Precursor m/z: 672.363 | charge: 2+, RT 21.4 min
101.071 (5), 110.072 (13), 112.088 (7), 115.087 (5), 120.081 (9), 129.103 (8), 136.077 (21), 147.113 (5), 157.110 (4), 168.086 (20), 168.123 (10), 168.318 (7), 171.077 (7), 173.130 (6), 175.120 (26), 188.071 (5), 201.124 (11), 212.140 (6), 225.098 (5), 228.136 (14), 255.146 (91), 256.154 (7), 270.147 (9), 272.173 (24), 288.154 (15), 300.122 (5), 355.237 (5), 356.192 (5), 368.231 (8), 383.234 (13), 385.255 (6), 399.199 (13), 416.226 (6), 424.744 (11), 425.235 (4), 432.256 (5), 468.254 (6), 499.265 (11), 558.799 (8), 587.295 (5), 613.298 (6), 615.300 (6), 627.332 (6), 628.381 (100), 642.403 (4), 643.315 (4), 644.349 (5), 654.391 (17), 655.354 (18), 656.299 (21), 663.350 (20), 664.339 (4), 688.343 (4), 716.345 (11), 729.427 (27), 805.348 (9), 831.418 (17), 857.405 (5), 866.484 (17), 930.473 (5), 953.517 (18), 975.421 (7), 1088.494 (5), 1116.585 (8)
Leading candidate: GGIYSHTPVSLGR
Conf.: 99%
Modified residues: none
Calculated monoisotopic mass: 1342.6993 Da
Share of listed intensity explained: 42%
Bond coverage: 7 of 12
Stretches of unproven order: G1-I3, P8-V9, S10-G12
Fragment assignments:
- y6, 628.381
- y7, 729.427
- y1, 175.120
- imm Y, 136.077
- precursor-H2O++, 663.350
- y9, 953.517
- y8, 866.484
- b3, 228.136
- imm H, 110.072
- b7, 716.345
- y8-H2O++, 424.744
- y10, 1116.585
- y10++, 558.799
- imm R-NH3, 112.088
- y9-H2O++, 468.254
- b6, 615.300
- a6, 587.295
- y4, 432.256
- a7, 688.343
- y8-NH3++, 425.235
- y1-H2O, 157.110

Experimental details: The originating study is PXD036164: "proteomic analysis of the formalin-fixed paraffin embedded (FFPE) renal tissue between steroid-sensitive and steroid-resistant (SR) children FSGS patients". Species sampled: Homo sapiens. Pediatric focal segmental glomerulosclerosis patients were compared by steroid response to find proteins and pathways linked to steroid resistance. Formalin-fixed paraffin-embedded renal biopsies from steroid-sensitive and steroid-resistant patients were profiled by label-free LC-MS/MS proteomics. The sample: material: kidney biopsy, formalin-fixed paraffin-embedded; clinical group: focal segmental glomerulosclerosis (children). Proteolysis was carried out with trypsin. Instrument = Q Exactive HF; fragmentation = HCD.